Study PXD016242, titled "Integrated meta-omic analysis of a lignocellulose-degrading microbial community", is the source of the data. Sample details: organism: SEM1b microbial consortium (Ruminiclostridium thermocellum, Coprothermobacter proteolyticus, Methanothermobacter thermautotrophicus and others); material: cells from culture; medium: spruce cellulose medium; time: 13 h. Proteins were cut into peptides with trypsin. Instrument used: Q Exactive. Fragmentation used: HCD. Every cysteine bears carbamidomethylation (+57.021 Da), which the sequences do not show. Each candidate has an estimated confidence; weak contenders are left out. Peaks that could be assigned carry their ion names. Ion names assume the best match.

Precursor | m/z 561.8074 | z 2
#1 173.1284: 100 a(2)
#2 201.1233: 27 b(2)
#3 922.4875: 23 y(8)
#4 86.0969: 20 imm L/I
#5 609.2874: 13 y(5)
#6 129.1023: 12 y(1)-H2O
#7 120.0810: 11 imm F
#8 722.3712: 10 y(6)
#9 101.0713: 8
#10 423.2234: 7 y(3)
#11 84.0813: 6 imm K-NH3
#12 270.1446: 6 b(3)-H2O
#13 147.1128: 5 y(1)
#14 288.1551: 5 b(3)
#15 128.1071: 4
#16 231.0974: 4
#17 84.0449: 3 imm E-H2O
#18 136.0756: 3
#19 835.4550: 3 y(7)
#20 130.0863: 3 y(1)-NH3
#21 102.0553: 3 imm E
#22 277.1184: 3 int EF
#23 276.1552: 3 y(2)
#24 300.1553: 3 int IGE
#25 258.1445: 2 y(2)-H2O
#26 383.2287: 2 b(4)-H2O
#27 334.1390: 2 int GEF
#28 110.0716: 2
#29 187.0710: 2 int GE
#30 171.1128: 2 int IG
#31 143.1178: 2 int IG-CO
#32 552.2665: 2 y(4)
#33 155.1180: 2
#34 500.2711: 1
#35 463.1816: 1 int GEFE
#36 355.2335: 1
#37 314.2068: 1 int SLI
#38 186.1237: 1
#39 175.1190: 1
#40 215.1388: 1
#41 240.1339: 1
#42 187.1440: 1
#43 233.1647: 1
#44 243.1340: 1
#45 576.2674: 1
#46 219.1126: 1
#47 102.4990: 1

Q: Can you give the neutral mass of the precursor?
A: Neutral mass = 2 × (m/z − 1.00728) = 1121.600 Da.

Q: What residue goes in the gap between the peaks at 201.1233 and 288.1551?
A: They sit 87.0318 apart, and that matches serine (S) (residue mass 87.0320).

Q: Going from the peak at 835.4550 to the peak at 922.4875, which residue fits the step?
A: The interval measures 87.0325 and matches serine (S), residue mass 87.0320.

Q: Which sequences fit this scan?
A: TVSLIGEFEK
Match confidence: secure
Also possible: none